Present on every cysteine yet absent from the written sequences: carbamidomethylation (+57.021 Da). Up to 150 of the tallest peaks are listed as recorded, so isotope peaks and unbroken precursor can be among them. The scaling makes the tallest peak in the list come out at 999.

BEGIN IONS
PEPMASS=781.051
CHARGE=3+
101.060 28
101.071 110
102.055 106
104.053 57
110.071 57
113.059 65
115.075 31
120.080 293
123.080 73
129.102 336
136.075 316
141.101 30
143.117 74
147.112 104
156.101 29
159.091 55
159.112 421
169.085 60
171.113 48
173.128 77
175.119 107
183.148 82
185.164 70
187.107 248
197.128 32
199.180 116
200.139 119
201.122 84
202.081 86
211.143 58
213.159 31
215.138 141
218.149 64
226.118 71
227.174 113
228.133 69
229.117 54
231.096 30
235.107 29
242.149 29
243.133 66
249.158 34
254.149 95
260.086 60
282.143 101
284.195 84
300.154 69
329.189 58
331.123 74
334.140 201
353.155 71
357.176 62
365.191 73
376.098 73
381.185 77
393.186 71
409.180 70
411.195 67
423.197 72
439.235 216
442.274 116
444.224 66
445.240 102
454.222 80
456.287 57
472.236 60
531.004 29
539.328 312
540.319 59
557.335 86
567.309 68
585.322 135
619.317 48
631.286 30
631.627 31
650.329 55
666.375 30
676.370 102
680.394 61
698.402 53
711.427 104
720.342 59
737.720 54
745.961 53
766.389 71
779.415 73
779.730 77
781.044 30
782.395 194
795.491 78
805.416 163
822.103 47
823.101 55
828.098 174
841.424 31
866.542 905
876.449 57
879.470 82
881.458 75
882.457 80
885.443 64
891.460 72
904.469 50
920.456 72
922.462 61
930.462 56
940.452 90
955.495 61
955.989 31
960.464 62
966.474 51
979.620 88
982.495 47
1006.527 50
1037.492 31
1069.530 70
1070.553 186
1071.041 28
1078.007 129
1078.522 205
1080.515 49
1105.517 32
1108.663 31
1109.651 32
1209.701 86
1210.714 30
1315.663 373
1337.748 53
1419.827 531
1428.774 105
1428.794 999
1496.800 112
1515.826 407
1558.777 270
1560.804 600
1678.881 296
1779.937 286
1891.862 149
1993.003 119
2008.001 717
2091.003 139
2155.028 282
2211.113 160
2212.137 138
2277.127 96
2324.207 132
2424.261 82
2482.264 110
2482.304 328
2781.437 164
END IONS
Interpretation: no confident match
Neutral mass: 2340.131 Da

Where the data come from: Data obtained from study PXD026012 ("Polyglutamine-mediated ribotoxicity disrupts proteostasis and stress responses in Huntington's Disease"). Species listed for the study: Homo sapiens and Mus musculus. Experimental condition: method: HCD, Orbitrap MS/MS peak list (MaxQuant). Digested with trypsin. The peak lists were processed by MaxQuant, which moves fragments of known charge to their 1+ m/z.